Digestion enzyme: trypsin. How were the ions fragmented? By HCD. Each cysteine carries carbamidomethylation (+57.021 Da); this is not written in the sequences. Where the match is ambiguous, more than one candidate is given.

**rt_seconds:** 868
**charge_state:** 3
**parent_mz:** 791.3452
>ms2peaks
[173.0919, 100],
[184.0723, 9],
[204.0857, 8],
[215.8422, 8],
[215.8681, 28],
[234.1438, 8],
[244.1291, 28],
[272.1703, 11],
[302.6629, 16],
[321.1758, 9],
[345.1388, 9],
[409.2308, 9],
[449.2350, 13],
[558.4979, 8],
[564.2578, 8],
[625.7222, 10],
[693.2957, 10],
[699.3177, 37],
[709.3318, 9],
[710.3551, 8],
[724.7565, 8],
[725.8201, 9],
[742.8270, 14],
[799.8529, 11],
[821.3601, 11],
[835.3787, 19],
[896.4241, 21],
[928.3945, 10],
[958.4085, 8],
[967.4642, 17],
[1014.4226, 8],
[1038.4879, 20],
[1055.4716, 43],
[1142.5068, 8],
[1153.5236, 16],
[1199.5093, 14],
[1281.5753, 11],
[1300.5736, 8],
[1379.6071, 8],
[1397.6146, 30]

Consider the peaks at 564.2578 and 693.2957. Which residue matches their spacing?
Subtraction gives 129.0379, which matches the residue mass of glutamate (E) (129.0426).

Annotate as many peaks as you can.
b2	173.0919
y2	234.1438
b3	244.1291
y3	321.1758
ATGD internal	345.1388
y4	449.2350
y5	564.2578
y6	693.2957
y13²⁺	699.3177
y14²⁺	742.8270
y15²⁺	799.8529
y7	821.3601
y16²⁺	835.3787
y18²⁺	928.3945
y8	958.4085
y20²⁺	1014.4226
y9	1055.4716
y10	1142.5068
y11	1199.5093
y12	1300.5736
y13-H2O	1379.6071
y13	1397.6146

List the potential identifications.
TAATGDAN(+0.98)ANSPTGSPHQEDQSSK
Chance of being right: 0.95

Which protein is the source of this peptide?
FERM domain containing protein 3 (EmuJ_000890800, A0A068YG04), residues 274 to 297.

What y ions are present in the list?
y2, y3, y4, y5, y6, y7, y8, y9, y10, y11, y12, y13, y14, y15, y16, y18 and y20.